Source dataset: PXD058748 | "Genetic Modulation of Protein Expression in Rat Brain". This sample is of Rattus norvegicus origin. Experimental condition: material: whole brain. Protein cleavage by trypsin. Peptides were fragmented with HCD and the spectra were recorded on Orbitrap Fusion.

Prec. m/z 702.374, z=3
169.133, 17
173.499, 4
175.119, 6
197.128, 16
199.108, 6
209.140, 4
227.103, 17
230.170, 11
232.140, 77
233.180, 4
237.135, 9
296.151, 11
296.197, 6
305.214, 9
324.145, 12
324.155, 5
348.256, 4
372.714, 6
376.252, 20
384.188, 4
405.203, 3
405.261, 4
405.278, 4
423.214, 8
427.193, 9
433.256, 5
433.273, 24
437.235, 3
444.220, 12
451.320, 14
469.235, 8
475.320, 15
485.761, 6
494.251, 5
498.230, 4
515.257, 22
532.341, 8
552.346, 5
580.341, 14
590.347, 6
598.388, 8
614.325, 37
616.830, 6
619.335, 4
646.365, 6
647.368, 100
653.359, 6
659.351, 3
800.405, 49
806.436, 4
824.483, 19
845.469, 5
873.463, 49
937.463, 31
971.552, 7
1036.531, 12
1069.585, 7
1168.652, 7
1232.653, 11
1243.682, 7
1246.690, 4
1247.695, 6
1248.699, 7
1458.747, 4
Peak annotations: 175.119 (y1) | 232.140 (y2) | 444.220 (y4) | 515.257 (y5) | 614.325 (y6) | 800.405 (y7) | 937.463 (y8) | 469.235 (y8++) | 1036.531 (y9) | 1232.653 (y11) | 616.830 (y11++) | 1458.747 (y13) | 376.252 (b1) | 475.320 (b2) | 532.341 (b3) | 647.368 (b4) | 873.463 (b6) | 1069.585 (b8) | 1168.652 (b9) | 653.359 (b10++) | 427.193 (y4-NH3) | 498.230 (y5-NH3) | 348.256 (a1) | 845.469 (a6) | 169.133 (PV-CO internal) | 197.128 (PV internal) | 199.108 (PE-CO internal) | 209.140 (VH-CO internal) | 227.103 (PE internal) | 237.135 (VH internal) | 296.151 (HW-CO internal) | 296.197 (PVV internal) | 324.145 (HW internal) | 324.155 (PEP internal) | 423.214 (VHW internal) | 433.256 (PVVH internal) | 494.251 (HWVA internal) | 619.335 (PVVHW internal) | 659.351 (PEPVVH internal) | 305.214 (whole tag)
Peptide: (+304.21)-AVGDPEPVVHWVAPDGR
Assignment confidence: 99%
Calculated mass: 2104.1026 Da | Matched intensity: 78% | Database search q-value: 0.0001 | Precursor neutral mass: 2104.100 Da | Stretches of unproven order: P5-E6, P7-V8, P14-D15